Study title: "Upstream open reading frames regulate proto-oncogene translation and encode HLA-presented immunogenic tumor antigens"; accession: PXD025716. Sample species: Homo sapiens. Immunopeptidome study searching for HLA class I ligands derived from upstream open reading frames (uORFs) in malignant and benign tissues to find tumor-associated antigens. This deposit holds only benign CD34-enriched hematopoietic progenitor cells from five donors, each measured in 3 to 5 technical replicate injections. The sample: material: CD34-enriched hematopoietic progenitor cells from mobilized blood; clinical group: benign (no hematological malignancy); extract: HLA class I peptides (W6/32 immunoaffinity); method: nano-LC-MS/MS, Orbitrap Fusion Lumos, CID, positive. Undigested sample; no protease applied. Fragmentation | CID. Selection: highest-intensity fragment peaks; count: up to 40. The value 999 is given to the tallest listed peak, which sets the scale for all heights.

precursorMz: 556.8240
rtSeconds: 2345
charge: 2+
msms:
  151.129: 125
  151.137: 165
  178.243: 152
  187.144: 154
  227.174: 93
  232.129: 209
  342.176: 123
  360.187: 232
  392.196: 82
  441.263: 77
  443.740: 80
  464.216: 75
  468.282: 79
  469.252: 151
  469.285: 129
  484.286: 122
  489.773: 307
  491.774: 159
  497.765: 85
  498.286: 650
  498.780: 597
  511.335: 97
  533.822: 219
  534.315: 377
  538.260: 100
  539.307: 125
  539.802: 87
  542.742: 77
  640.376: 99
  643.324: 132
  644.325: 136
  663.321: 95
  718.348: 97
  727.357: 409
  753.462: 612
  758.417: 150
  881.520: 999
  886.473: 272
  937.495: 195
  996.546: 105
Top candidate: ILQRELQNV (prob. 0.99)
Precursor error: -1.4 ppm | Bonds covered: 7 of 8 | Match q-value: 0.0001 | Precursor neutral mass: 1111.633 Da
Fragment assignments:
* 227.174 = b2
* 232.129 = y2
* 342.176 = y3-H2O
* 360.187 = y3
* 441.263 = b7^2
* 443.740 = y7^2
* 489.773 = b8-NH3^2
* 491.774 = y8-NH3^2
* 498.286 = b8^2
* 511.335 = b4
* 640.376 = b5
* 753.462 = b6
* 758.417 = y6
* 881.520 = b7
* 886.473 = y7